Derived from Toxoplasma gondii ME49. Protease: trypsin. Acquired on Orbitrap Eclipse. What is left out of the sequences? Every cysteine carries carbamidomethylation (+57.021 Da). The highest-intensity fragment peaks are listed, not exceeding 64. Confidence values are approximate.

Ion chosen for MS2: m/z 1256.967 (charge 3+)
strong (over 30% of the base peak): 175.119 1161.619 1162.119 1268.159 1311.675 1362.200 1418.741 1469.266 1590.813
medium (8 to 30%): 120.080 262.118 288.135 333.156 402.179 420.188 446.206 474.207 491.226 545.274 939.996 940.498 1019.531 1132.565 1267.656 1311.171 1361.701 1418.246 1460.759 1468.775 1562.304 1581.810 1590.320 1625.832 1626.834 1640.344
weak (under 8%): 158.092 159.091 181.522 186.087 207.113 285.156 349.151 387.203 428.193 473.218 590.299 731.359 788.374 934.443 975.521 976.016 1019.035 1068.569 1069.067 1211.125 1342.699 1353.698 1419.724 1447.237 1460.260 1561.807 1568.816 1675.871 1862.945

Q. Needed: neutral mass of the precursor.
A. Multiplying (m/z − 1.00728) by 3 gives a neutral mass of 3767.879 Da.

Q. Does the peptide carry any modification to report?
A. No reportable modification.

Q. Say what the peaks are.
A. {"y1": 175.119, "y10": 1132.565, "y12": 1342.699, "y14": 1625.832, "y16^2": 939.996, "y17^2": 975.521, "y18^2": 1019.035, "y19^2": 1068.569, "y21^2": 1161.619, "y23^2": 1267.656, "y24^2": 1311.171, "y25^2": 1361.701, "y27^2": 1468.775, "y28^2": 1561.807, "y29^2": 1590.320, "b4": 420.188, "b5": 491.226, "b6": 590.299, "b9": 934.443, "b27^2": 1418.246, "y1-NH3": 158.092, "y27-NH3^2": 1460.260, "y29-NH3^2": 1581.810, "b3-H2O": 288.135, "b4-H2O": 402.179, "b5-H2O": 473.218, "b5-NH3": 474.207, "int(NAV)": 285.156, "int(FNA)": 333.156, "int(SFN)": 349.151, "imm F": 120.080, "imm W": 159.091, "y16^2 iso1": 940.498, "y17^2 iso1": 976.016, "y18^2 iso1": 1019.531, "y19^2 iso1": 1069.067, "y21^2 iso1": 1162.119, "y23^2 iso1": 1268.159, "y24^2 iso1": 1311.675, "y27-NH3^2 iso1": 1460.759, "y14 iso1": 1626.834}

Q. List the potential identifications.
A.
  ASFNAVGWTLTSPDSVVSAPRPWPLPTSSTLQQDR (firm, 99%)

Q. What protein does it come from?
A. P-type ATPase A domain-containing protein (TGME49_318460, S8F9H9), residues 727 to 761.

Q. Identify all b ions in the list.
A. b4, b5, b6, b9 and b27.

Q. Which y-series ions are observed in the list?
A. y1, y10, y12, y14, y16, y17, y18, y19, y21, y23, y24, y25, y27, y28 and y29.

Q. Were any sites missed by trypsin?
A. There are none.